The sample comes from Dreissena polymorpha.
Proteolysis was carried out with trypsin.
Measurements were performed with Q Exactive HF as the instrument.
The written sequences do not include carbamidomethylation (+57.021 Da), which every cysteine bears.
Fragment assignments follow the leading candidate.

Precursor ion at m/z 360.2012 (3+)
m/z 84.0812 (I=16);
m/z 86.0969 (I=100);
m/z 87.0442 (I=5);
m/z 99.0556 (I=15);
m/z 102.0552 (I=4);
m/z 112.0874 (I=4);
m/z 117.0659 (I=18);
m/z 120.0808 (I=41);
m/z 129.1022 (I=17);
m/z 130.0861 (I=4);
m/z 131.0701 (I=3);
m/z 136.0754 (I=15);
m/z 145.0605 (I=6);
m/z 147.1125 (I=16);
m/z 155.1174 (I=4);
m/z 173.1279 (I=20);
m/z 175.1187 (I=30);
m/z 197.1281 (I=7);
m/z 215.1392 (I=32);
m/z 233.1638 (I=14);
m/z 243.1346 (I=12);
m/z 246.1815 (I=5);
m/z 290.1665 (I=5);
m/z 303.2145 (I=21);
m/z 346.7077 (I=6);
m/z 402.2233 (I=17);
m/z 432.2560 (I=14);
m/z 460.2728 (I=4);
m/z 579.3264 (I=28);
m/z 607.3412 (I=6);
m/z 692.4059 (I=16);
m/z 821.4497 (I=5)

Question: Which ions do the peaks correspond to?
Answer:
y(1) +R	175.1187
y(2) +K	303.2145
y(3) +E	432.2560
y(4) +F	579.3264
y(4)(2+)	290.1665
y(5) +L	692.4059
y(5)(2+)	346.7077
y(6) +E	821.4497
b(2) +GS	145.0605
y(6)-H2O(2+)	402.2233
a(2)	117.0659
internal-LE-CO	215.1392
internal-LE	243.1346
Imm-K-NH3	84.0812
Imm-L/I	86.0969
Imm-E	102.0552
Imm-R-NH3	112.0874
Imm-F	120.0808

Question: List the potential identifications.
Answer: GSLELFEKR (99%)

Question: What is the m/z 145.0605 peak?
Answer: The signal at m/z 145.0605 corresponds to b(2), namely the first 2 residues (GS), charge 1+.

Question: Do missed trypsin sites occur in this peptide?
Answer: 1 found, after K8.